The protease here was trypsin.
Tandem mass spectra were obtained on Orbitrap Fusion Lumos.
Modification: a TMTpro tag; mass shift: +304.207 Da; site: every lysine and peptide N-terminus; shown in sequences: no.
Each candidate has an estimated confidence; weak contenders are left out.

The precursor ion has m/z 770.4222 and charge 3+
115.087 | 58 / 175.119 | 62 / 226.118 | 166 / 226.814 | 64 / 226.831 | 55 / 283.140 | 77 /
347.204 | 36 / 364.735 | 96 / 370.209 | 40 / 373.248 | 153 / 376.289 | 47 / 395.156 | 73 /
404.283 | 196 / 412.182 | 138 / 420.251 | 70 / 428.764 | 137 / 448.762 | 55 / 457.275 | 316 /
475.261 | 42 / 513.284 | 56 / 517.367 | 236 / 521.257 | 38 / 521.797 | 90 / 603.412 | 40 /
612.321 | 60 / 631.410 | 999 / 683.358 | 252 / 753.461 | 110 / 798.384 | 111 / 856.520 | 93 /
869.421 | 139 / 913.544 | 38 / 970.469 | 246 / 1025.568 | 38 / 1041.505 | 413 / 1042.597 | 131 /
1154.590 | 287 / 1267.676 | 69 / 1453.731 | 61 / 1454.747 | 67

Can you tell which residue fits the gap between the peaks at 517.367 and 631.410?
A difference of 114.043 is observed; it matches asparagine (N), residue mass 114.043.

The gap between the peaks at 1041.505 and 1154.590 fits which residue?
They sit 113.085 apart, and that matches leucine or isoleucine (L/I) (residue mass 113.084).

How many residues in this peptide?
Its length is 19 residues.

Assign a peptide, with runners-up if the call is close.
VINPQGEIIATADAHQATR, probability 99%

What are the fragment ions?
175.119 = y1, 226.118 = int(PQ), 283.140 = int(PQG), 347.204 = y3, 376.289 = a1, 404.283 = b1, 412.182 = int(PQGE), 475.261 = y4, 517.367 = b2, 521.257 = y10++, 603.412 = a3, 612.321 = y5, 631.410 = b3, 683.358 = y6, 798.384 = y7, 856.520 = b5, 869.421 = y8, 913.544 = b6, 970.469 = y9, 1041.505 = y10, 1154.590 = y11, 1267.676 = y12, 1453.731 = y14, 1454.747 = y14 M+1

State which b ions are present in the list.
b1, b2, b3, b5 and b6.

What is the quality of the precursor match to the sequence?
-0.5 ppm, based on a calculated m/z of 770.4226.

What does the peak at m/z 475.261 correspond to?
What appears at m/z 475.261 is y4, namely the last 4 residues (QATR), charge 1+.